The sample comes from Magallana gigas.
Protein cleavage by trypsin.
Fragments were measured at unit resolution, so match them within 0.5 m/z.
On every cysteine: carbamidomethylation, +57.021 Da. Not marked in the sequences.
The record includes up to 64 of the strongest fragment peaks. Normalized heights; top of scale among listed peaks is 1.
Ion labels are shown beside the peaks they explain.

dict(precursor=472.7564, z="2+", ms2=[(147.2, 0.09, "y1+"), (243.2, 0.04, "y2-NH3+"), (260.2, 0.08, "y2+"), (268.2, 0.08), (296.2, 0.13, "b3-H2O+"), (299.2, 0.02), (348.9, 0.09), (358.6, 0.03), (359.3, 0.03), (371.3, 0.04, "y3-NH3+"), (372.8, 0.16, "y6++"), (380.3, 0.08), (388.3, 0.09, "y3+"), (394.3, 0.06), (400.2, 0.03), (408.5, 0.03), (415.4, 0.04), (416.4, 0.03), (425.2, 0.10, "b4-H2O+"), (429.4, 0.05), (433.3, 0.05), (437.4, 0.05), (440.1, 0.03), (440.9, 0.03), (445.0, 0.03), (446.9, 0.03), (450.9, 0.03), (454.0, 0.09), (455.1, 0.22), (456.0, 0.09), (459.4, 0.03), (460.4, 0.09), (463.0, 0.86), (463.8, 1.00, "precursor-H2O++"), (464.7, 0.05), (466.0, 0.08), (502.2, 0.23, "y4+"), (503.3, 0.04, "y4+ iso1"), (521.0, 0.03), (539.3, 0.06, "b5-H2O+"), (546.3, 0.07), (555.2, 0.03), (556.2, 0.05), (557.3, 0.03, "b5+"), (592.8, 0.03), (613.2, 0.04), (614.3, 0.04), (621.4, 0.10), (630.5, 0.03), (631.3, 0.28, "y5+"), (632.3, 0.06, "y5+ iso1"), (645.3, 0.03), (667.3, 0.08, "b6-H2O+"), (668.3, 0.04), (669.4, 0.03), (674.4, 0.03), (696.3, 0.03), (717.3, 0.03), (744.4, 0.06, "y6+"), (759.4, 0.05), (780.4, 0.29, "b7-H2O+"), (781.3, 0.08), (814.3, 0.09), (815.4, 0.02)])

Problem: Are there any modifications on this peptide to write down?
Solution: Negative.

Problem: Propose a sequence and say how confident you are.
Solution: EAIENQIK
How sure: firm
Also possible: none in contention

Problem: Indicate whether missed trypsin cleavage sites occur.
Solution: None present.

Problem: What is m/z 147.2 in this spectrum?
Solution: What appears at m/z 147.2 is y1+, namely the last residue (K), charge 1+.

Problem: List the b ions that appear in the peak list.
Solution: b5.

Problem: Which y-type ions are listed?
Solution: y1, y2, y3, y4, y5 and y6.